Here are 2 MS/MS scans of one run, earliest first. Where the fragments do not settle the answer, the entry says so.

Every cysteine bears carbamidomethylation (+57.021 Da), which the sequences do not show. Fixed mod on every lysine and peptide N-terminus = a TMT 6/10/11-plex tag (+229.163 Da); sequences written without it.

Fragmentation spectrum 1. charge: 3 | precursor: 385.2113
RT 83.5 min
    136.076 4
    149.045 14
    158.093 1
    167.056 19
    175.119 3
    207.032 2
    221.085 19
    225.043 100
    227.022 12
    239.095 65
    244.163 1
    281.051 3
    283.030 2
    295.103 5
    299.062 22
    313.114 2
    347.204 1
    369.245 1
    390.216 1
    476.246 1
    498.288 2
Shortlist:
1. REYETAR - 0.80
Assignments: y1 (175.119); y3 (347.204); y4 (476.246); y1-NH3 (158.093); b2-NH3 (498.288); imm. Y (136.076)

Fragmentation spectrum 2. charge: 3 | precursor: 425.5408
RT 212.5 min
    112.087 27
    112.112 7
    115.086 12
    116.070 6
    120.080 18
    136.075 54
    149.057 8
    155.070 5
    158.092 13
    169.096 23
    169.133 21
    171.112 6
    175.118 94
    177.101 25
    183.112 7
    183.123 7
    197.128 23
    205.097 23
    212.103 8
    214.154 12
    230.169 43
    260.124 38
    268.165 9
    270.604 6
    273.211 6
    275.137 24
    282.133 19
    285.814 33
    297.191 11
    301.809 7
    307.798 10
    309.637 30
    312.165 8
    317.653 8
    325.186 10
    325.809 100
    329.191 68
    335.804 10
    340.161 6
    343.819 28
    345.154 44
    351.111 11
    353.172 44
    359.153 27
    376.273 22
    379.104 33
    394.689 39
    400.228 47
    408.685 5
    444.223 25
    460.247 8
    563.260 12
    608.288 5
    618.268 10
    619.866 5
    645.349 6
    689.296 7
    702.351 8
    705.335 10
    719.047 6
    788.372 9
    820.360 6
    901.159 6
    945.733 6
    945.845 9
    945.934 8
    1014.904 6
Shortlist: not identified

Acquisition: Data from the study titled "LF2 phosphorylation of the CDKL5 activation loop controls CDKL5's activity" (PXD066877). Biological source: Chlamydomonas reinhardtii. Sample conditions: method: TMT 6-plex, Q Exactive Plus. Digestion was done with trypsin. Tandem mass spectra were obtained by HCD.